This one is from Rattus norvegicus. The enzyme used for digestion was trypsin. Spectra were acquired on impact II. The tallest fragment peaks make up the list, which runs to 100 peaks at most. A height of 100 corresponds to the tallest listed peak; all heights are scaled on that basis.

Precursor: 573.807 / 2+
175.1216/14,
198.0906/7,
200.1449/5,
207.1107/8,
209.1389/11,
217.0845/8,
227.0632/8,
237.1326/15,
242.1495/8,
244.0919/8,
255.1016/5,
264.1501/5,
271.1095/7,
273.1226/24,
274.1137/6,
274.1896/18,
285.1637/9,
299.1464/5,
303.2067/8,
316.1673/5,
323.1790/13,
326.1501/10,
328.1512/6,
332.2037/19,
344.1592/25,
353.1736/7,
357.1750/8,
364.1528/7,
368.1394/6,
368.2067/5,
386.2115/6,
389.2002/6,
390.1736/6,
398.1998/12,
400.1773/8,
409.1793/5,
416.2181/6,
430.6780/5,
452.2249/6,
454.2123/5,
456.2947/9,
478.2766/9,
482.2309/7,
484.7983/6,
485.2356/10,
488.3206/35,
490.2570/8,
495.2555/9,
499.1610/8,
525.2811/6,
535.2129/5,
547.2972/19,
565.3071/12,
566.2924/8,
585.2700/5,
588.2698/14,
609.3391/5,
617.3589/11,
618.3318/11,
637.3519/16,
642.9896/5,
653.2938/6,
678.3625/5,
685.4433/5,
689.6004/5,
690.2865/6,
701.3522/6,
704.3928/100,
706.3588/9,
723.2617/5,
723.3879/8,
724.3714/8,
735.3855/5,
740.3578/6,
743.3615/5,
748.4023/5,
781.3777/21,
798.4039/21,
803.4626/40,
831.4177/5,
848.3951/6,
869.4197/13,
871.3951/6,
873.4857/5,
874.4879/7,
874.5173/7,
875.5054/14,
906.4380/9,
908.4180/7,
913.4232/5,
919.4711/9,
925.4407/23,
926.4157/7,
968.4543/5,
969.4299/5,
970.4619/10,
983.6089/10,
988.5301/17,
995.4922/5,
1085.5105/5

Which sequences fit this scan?
  ASNAVSESLIR: 0.99

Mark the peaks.
175.1216 is y1 | 273.1226 is b3 | 326.1501 is b4-H2O | 344.1592 is b4 | 488.3206 is y4 | 565.3071 is p-NH3(2+) | 617.3589 is y5 | 704.3928 is y6 | 803.4626 is y7 | 874.4879 is y8 | 988.5301 is y9

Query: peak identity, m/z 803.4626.
m/z 803.4626 represents y7, namely the last 7 residues (VSESLIR), charge 1+.

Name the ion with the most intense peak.
The peak at m/z 704.3928 comes from y6, that is, the last 6 residues (SESLIR), charge 1+.

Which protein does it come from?
Aspartyl aminopeptidase (Dnpep, A6JW17), residues 387 to 397.